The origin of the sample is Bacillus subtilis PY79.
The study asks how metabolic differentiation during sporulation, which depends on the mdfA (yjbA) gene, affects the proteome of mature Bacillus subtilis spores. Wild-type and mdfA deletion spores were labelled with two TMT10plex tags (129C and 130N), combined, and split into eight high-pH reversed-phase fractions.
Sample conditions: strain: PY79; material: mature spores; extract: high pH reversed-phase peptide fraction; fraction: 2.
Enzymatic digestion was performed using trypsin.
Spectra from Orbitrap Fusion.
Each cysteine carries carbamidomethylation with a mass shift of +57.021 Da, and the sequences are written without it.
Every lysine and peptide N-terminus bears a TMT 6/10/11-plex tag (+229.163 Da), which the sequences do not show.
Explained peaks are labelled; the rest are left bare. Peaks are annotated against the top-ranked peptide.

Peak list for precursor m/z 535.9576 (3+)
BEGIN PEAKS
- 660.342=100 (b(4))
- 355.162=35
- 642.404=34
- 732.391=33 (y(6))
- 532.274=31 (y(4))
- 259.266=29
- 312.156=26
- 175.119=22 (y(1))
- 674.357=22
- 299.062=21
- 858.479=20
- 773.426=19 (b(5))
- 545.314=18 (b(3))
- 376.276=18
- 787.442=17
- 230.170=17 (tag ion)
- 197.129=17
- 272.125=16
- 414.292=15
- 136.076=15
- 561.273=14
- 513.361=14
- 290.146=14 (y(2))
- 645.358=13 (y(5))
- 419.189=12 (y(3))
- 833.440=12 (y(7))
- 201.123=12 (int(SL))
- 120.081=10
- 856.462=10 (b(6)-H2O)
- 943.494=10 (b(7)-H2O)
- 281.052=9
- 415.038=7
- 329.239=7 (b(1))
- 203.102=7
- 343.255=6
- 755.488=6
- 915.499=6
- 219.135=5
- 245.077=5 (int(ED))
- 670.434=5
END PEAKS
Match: VTDDLTSLLEDR - 0.99
Mods: only the fixed ones
Molecular formula: C65[13C]4H117N16[15N]O26
Monoisotopic mass: 1604.8460 Da
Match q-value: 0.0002
Protein match: Transcription-repair-coupling factor (mfd, P37474)
Organism: Bacillus subtilis
Measured neutral mass: 1604.851 Da
Residues whose order the peaks leave open: T2-D3